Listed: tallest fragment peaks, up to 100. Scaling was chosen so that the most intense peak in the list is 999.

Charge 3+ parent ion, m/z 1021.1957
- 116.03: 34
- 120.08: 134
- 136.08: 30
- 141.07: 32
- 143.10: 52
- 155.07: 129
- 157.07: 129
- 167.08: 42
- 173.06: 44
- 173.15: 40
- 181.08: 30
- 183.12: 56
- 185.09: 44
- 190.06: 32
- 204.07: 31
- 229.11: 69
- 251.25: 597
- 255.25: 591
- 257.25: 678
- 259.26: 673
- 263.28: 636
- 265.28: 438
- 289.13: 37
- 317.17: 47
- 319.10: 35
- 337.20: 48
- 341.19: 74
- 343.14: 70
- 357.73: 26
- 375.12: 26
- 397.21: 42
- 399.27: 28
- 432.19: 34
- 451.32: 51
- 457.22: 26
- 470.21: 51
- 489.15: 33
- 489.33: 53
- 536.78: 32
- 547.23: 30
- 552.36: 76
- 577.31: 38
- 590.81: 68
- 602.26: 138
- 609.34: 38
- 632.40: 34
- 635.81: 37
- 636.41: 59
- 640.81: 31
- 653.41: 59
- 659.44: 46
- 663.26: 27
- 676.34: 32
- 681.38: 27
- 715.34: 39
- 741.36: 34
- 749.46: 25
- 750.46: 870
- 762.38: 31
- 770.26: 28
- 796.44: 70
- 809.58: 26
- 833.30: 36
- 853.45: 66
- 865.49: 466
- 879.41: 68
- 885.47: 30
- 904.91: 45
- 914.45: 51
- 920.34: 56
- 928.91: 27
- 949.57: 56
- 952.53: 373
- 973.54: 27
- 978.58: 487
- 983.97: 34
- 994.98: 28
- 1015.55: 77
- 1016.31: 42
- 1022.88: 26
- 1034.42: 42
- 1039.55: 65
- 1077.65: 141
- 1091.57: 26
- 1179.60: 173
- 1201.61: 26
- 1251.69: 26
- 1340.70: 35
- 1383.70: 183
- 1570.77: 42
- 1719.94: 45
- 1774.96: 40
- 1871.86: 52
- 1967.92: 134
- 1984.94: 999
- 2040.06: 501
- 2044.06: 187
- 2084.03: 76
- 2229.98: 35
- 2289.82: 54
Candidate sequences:
1) [TMTpro]-ALFC[Carbamidomethyl]GVSC[Carbamidomethyl]ALDSDGNLVLDPTTK[TMTpro]: very high
Molecular formula: C120[13C]14H219N29[15N]4O43S2
Calculated mass: 3060.5757 Da
Precursor error: -3.4 ppm
Share of listed intensity explained: 37%
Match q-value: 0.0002
Residues the ladder does not order: A1-L2, C8-L10, D11-N15
Peak identities: 120.08 is F immonium | 432.19 is internal SC[Carbamidomethyl]AL | 451.32 is y1 | 489.33 is b2 | 552.36 is y2 | 636.41 is b3 | 653.41 is y3 | 750.46 is y4 | 796.44 is b4 | 853.45 is b5 | 865.49 is y5 | 952.53 is b6 | 978.58 is y6 | 1039.55 is b7 | 1077.65 is y7 | 1383.70 is b10 | 1774.96 is y14-NH3 | 1871.86 is b15 | 1967.92 is b16-NH3 | 1984.94 is b16 | 2084.03 is b17

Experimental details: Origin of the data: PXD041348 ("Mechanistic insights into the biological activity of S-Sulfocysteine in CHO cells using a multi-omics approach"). The sample under study is from Cricetulus griseus. Sample details: run type: fraction series; strain: CHO-K1 GS; material: cells; extract: tryptic peptides, high pH reversed-phase fraction; fraction: fraction 3. The proteins had been digested by trypsin. Measurements were performed with timsTOF Pro as the instrument.